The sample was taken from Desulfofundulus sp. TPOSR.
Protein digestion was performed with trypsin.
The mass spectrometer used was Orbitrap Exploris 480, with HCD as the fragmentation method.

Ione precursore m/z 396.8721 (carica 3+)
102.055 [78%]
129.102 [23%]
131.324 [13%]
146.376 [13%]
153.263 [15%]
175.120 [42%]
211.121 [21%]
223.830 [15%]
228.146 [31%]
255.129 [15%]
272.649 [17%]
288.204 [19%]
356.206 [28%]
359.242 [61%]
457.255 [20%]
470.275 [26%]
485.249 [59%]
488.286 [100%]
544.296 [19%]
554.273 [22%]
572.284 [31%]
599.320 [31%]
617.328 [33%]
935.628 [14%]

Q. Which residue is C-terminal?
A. The residue is arginine (R).

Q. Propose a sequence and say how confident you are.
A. ARQESEEAIR
Certainty: 0.99

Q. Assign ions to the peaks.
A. {"E immonium": 102.055, "y1": 175.120, "b2-NH3": 211.121, "b2": 228.146, "y2": 288.204, "b3": 356.206, "y3": 359.242, "a4": 457.255, "y4-H2O": 470.275, "b4": 485.249, "y4": 488.286, "b5-H2O": 554.273, "b5": 572.284, "y5-H2O": 599.320, "y5": 617.328}